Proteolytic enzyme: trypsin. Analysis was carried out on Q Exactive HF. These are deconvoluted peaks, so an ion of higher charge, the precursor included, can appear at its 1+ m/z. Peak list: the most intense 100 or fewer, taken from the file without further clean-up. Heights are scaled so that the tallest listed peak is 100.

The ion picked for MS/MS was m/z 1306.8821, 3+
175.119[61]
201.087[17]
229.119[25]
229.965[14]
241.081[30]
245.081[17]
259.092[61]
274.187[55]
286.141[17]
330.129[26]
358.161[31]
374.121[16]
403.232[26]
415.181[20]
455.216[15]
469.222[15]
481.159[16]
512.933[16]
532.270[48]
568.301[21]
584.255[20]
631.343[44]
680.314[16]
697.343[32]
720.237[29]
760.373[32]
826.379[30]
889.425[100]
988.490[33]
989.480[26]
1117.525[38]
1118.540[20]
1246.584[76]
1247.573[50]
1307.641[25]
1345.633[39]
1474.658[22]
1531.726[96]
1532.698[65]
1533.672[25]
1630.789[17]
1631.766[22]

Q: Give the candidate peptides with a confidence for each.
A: {"IDEPIEEEEDEDEEEEAEEVGEVEEVEEVEEVR": "99%"}

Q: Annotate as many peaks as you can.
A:
  889.425 y7
  1531.726 y13
  1246.584 y10
  175.119 y1
  259.092 internal-EE
  274.187 y2
  532.270 y4
  631.343 y5
  1345.633 y11
  1117.525 y9
  988.490 y8
  697.343 b6
  760.373 y6
  358.161 b3
  826.379 b7
  241.081 internal-EE-H2O
  330.129 internal-EEA
  403.232 y3
  229.119 b2
  568.301 b5
  415.181 internal-EEVG
  286.141 internal-EVG
  1630.789 y14
  201.087 internal-EA
  374.121 internal-EED
  455.216 b4

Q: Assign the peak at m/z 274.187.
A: m/z 274.187 is identified as y2, representing the last 2 residues (VR), charge 1+.

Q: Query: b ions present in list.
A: b2, b3, b4, b5, b6 and b7.

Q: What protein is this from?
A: DBIRD complex subunit ZNF326 (ZNF326, Q5BKZ1), residues 493 to 525.